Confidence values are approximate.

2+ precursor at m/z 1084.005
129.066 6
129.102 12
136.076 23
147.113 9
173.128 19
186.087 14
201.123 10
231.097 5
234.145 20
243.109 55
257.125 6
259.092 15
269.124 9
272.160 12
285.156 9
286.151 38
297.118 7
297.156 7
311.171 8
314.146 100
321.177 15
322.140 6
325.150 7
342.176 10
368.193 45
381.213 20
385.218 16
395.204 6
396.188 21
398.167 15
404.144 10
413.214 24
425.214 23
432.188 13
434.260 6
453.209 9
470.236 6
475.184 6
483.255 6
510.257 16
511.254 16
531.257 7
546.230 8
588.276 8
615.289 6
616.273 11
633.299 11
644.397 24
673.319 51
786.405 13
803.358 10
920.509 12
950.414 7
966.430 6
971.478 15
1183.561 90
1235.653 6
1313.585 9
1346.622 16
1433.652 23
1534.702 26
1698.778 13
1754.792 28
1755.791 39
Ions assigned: 147.11: y1 | 234.15: y2 | 381.21: y3 | 510.26: y4 | 673.32: y5 | 786.41: y6 | 971.48: y8 | 1183.56: y10 | 1346.62: y11 | 1433.65: y12 | 1534.70: y13 | 1754.79: y15 | 129.07: b2 | 243.11: b3 | 314.15: b4 | 413.21: b5 | 470.24: b6 | 633.30: b7 | 129.10: y1-H2O | 297.12: b4-NH3 | 395.20: b5-H2O | 396.19: b5-NH3 | 453.21: b6-NH3 | 615.29: b7-H2O | 616.27: b7-NH3 | 966.43: b10-H2O | 286.15: a4 | 385.22: a5 | 186.09: AN internal | 257.13: ANA internal | 285.16: NAV internal | 322.14: GYT internal | 342.18: NAVG internal | 398.17: PDNA internal | 511.25: PDNAI internal | 136.08: imm Y | 1755.79: y15+i
Suggested sequence: GANAVGYTSYPDNAIYEFSK [0.99]
Molecular formula: C98H139N23O33
Intensity explained: 71%
Backbone bonds with an ion: 16 of 19
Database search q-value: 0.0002
Species: Phaffia rhodozyma
Observed mass: 2165.995 Da

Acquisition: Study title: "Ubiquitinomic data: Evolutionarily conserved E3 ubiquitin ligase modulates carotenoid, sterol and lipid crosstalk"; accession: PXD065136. Species of origin: Phaffia rhodozyma. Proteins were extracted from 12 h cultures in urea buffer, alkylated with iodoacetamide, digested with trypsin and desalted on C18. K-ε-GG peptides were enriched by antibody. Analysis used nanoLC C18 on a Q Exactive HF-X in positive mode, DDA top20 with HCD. Experimental condition: strain: CBS 6938; genotype: wild type; material: cells; time: 12 h culture; extract: K-ε-GG ubiquitin remnant peptide enrichment. Digestion protease: trypsin. The instrument in this experiment was Q Exactive HF-X; ions were fragmented by HCD.